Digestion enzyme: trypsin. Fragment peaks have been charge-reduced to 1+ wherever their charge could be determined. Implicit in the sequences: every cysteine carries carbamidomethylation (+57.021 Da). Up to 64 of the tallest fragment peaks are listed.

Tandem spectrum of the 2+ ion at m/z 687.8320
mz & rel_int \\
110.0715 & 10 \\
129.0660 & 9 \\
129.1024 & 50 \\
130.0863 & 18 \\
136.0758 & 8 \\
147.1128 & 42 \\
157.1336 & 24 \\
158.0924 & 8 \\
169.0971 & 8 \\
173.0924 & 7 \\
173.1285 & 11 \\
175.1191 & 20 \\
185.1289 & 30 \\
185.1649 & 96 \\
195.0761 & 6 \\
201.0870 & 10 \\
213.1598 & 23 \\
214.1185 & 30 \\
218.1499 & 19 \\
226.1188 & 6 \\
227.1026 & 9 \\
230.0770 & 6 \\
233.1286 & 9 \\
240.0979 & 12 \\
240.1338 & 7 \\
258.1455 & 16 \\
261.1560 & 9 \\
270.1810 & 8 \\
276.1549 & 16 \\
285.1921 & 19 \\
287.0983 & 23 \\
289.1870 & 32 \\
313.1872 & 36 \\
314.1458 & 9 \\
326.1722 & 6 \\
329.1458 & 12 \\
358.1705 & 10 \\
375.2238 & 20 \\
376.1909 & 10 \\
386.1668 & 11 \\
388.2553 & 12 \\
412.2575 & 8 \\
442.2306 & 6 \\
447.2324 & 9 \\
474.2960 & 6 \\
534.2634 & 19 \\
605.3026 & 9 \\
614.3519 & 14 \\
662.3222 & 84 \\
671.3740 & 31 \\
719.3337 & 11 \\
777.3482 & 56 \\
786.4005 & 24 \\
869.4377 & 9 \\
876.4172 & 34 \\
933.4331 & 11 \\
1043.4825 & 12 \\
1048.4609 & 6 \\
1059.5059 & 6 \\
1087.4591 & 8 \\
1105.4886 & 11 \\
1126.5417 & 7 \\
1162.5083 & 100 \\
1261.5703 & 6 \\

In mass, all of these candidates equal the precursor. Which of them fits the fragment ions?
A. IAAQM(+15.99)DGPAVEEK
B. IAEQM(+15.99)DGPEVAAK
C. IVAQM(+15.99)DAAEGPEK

Option B, IAEQM(+15.99)DGPEVAAK.

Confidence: 0.99
Annotation:
- y_1-H2O, 129.1024
- y_1-NH3, 130.0863
- y_1, 147.1128
- a_2, 157.1336
- b_2, 185.1289
- y_2, 218.1499
- y_3, 289.1870
- int(PEV), 326.1722
- int(AEQ), 329.1458
- y_4, 388.2553
- b_4, 442.2306
- y_6, 614.3519
- y_7, 671.3740
- y_8, 786.4005
- y_9-CH4SO, 869.4377
- y_9, 933.4331
- y_10-H2O, 1043.4825
- y_11-CH4SO, 1126.5417
- y_12, 1261.5703